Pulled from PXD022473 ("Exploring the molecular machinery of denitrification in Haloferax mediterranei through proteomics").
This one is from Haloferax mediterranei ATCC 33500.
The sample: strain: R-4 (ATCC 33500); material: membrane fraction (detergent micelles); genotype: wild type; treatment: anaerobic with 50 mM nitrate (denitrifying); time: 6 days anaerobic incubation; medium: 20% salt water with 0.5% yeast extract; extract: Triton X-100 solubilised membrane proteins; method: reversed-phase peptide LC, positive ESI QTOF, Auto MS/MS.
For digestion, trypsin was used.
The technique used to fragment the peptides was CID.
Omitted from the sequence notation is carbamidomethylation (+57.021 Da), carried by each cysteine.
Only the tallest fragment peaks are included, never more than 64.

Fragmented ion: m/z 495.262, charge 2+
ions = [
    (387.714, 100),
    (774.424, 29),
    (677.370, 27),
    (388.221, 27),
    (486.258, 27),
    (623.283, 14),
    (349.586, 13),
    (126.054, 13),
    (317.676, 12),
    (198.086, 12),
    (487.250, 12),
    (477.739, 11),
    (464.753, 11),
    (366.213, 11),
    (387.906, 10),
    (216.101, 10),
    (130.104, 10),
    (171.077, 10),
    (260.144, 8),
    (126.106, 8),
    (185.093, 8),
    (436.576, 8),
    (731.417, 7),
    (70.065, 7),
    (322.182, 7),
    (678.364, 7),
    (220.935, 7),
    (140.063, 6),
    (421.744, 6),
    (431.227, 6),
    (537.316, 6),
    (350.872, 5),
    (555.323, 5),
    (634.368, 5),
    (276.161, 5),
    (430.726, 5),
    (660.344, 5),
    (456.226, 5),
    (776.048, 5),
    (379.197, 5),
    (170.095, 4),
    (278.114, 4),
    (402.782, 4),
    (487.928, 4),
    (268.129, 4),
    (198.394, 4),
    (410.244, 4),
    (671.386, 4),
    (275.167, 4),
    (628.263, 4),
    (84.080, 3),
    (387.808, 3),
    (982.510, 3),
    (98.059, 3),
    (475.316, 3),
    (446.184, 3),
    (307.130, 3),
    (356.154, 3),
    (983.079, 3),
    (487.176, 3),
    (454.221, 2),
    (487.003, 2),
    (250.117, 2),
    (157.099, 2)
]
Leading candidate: no peptide assigned